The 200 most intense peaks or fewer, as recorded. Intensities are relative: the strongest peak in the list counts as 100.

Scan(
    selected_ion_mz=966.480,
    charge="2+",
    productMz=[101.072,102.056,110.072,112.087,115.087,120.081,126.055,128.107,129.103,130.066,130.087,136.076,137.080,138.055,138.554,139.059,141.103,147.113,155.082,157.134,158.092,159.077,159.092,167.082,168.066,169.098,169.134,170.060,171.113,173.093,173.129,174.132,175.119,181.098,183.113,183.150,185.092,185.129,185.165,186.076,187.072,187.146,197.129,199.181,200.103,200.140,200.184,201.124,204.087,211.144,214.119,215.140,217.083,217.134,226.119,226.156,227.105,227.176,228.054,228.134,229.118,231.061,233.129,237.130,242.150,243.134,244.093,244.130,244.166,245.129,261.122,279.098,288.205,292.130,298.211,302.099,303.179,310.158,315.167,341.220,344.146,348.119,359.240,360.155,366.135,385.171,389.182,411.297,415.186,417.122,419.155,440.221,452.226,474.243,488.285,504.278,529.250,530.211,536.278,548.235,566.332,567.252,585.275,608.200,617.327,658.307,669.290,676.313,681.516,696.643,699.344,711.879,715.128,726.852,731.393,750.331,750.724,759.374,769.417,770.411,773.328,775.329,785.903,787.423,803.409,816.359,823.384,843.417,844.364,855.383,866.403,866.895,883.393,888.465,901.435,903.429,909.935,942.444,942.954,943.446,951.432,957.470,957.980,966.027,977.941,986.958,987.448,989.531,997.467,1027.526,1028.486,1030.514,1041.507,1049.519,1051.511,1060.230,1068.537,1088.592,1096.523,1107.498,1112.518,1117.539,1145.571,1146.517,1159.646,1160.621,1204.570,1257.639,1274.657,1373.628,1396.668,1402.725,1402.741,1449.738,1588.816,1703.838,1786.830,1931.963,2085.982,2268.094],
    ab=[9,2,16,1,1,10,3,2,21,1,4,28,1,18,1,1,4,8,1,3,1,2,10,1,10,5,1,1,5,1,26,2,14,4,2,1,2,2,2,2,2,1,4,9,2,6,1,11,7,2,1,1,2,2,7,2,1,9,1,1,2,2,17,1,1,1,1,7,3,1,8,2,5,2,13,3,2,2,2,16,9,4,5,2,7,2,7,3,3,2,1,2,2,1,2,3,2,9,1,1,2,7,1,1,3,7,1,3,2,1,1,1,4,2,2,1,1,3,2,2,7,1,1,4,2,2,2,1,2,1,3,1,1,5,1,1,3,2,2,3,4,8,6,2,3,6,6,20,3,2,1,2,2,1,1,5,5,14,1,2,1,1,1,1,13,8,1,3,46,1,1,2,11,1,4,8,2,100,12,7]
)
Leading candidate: LDDADKN[+0.9840]AVTTAVEEALR
Estimated confidence: 99%
Mods: deamidation on N7 | Formula: C80H134N22O33 | Monoisotopic mass: 1930.9484 Da | Cleavages seen: 16 of 17
Peak assignments: 1931.963 precursor+, 1274.657 y12+, 989.531 y9+, 1088.592 y10+, 175.119 y1+, 1159.646 y11+, 201.124 a2+, 1402.741 y13+, 344.146 b3+, 530.211 b5+, 1703.838 y16+, 957.470 precursor-H2O++, 773.328 b7+, 658.307 b6+, 957.980 precursor-H2O++ M+1, 288.205 y2+, 888.465 y8+, 359.240 y3+, 1588.816 y15+, 787.423 y7+, 943.446 b9+, 909.935 y17++, 617.327 y5+, 1257.639 y12-NH3+, 415.186 b4+, 302.099 internal-DDA, 315.167 internal-ADK, 102.056 Imm-E, 229.118 b2+, 770.411 y7-NH3+, 488.285 y4+, 844.364 b8+, 769.417 y7-H2O+, 901.435 y17-NH3++, 843.417 y16-H2O++, 158.092 y1-NH3+, 112.087 Imm-R-NH3, 785.903 y15-H2O++, 536.278 y10-NH3++

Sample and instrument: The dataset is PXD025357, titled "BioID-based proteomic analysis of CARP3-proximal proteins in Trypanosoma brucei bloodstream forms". Origin (species): Trypanosoma brucei. The sample: material: cells; time: bloodstream form. Proteolysis: trypsin. Which instrument? Q Exactive. Processing: isotope clusters collapsed and converted to charge 1; other peaks left as measured.